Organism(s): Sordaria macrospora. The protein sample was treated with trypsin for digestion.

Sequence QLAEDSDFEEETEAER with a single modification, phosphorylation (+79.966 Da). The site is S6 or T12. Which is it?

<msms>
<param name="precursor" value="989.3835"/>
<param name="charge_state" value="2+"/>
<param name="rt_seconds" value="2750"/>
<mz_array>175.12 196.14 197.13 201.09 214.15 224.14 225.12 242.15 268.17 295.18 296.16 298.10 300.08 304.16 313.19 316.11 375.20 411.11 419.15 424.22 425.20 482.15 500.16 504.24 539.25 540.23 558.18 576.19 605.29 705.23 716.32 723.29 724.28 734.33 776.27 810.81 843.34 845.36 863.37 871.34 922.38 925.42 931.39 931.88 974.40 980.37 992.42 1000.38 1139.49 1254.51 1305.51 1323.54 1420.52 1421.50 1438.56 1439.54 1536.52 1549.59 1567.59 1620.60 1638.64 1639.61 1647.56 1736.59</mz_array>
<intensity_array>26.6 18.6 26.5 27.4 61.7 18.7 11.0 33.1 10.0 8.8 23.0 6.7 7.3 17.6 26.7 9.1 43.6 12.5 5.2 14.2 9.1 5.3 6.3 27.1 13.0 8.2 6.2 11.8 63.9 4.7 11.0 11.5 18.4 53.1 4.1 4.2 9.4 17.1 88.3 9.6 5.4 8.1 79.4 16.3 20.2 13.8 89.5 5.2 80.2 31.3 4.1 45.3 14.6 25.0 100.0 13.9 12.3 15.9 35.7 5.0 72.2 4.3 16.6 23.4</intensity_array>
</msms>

The evidence from y7 at 863.37, y8 at 992.42 and y9 at 1139.49 fits S6 and not T12. The modification is placed on S6, which gives QLAEDS[Phospho]DFEEETEAER.

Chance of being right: 99%
Assigned peaks: y12-H3PO4 (1438.56) | y8 (992.42) | y7 (863.37) | y9 (1139.49) | y14-H3PO4 (1638.64) | y5 (605.29) | a2 (214.15) | y6 (734.33) | y11-H3PO4 (1323.54) | y3 (375.20) | y13-H3PO4 (1567.59) | b2 (242.15) | y10 (1254.51) | int(AE) (201.09) | y4 (504.24) | b3 (313.19) | y1 (175.12) | y11 (1421.50) | b3-NH3 (296.16) | y8-H2O (974.40) | b2-H2O (224.14) | y2 (304.16) | y7-H2O (845.36) | y13-H2O (1647.56) | b4-H2O (424.22) | precursor-H2O++ (980.37) | b5-H2O (539.25) | y6-H2O (716.32) | b2-NH3 (225.12) | int(AED) (316.11) | b4-NH3 (425.20) | b3-H2O (295.18) | b5-NH3 (540.23) | int(AED-H2O) (298.10)